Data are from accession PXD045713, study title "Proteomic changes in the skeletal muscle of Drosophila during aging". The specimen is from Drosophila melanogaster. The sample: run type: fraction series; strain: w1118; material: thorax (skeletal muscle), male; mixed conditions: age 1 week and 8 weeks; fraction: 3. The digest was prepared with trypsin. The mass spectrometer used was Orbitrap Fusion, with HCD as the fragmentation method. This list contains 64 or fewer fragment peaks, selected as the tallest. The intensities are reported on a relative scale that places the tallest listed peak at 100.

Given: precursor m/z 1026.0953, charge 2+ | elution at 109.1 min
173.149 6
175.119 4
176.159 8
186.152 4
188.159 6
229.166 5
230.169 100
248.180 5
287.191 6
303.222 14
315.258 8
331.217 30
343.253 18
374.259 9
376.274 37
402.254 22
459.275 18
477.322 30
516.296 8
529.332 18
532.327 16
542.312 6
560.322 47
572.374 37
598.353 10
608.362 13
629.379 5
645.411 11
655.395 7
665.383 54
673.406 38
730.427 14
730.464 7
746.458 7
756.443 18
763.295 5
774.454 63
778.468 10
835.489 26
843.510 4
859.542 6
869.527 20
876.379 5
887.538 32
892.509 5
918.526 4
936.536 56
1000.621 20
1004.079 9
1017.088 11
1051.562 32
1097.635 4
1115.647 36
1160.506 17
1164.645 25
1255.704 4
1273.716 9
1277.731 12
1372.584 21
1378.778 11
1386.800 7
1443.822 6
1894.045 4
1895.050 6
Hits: {"[+229.1629]-TAGTLTIIDTGIGMTK[+229.1629]": 0.99}
Elemental formula: C84[13C]8H161N19[15N]2O28S; Theoretical neutral mass: 2050.1750 Da; Precursor mass error: +0.5 ppm; Backbone bonds with an ion: 15 of 15; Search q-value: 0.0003; Source protein: Heat shock protein 83 (Hsp83, P02828); Location: 73-88; Precursor neutral mass: 2050.176 Da
Peak identities:
ion	m/z
whole tag	230.169
a1	303.222
b1	331.217
a2	374.259
y1	376.274
b2	402.254
b3	459.275
y2	477.322
a4	532.327
b4-H2O	542.312
b4	560.322
y3	608.362
a5	645.411
b5-H2O	655.395
y4	665.383
b5	673.406
a6	746.458
b6-H2O	756.443
b6	774.454
y5	778.468
y6	835.489
a7	859.542
b7-H2O	869.527
b7	887.538
y7-H2O	918.526
y7	936.536
b8	1000.621
p-H2O^2+	1017.088
y8	1051.562
b9-H2O	1097.635
b9	1115.647
y9	1164.645
b11-H2O	1255.704
b11	1273.716
y10	1277.731
y11	1378.778
b12	1386.800
b13	1443.822